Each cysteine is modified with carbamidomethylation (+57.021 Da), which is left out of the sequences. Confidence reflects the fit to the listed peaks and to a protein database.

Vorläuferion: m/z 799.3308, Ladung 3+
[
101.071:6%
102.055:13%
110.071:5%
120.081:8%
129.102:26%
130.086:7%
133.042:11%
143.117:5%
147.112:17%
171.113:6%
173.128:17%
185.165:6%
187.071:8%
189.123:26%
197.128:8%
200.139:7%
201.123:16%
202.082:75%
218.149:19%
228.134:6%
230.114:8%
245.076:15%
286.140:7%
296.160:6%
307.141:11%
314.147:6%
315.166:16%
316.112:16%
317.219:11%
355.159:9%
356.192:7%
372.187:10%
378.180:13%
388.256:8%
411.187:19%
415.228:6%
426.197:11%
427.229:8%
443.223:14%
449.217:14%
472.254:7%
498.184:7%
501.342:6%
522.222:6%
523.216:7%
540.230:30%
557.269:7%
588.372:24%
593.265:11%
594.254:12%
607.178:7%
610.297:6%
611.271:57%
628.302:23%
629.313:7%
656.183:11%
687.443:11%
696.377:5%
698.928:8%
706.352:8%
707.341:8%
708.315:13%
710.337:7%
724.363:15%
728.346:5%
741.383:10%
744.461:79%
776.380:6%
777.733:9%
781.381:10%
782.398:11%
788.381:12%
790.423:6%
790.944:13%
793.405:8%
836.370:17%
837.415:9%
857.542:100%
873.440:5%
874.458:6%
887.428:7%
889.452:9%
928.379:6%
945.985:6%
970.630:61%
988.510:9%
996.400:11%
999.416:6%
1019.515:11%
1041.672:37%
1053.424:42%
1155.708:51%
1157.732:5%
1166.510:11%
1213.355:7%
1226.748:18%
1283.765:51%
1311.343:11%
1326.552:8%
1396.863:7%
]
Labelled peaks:
- y1 +K, 147.112
- y2 +C, 307.141
- y3 +A, 378.180
- y4 +A, 449.217
- y6 +CV, 708.315
- y8 +GA, 836.370
- y9 +C, 996.400
- y10 +G, 1053.424
- y11 +I, 1166.510
- y12 +C, 1326.552
- b3 +(-17.03)-QIA, 296.160
- b4 +D, 411.187
- b5 +E, 540.230
- b6 +A, 611.271
- b9 +MDA, 928.379
- b10 +A, 999.416
- y1-H2O, 129.102
- y1-NH3, 130.086
- b5-H2O, 522.222
- b6-H2O, 593.265
- a2, 197.128
- internal ADE, 316.112
- immonium Q, 101.071
- immonium E, 102.055
- immonium C(cam), 133.042
Sequence: (-17.03)-QIADEAMDAAACIGCGACVAACK (99%)
Modified residues: cyclisation to pyroglutamate on the N-terminus; Share of listed intensity explained: 26%; Neutral mass: 2394.971 Da; Stretches of unproven order: Q1-A3, M7-A9, G16-A17, C18-V19
Likely also present: SNLGANAILGVSLAVAK [z=2] - b2 202.082, y2 218.149, b3 315.166, y3 317.219, b4 372.187, y4 388.256, b5 443.223, y5 501.342, b6 557.269, y6 588.372, b7 628.302, y7 687.443, b8 741.383, y8 744.461, y9 857.542, y10 970.630, y11 1041.672, y12 1155.708, y13 1226.748, y14 1283.765

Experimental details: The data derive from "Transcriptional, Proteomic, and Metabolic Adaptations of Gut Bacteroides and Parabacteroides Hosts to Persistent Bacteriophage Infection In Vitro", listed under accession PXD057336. Digestion was done with trypsin. MS2 spectra: HCD, acquired on Orbitrap Exploris 480.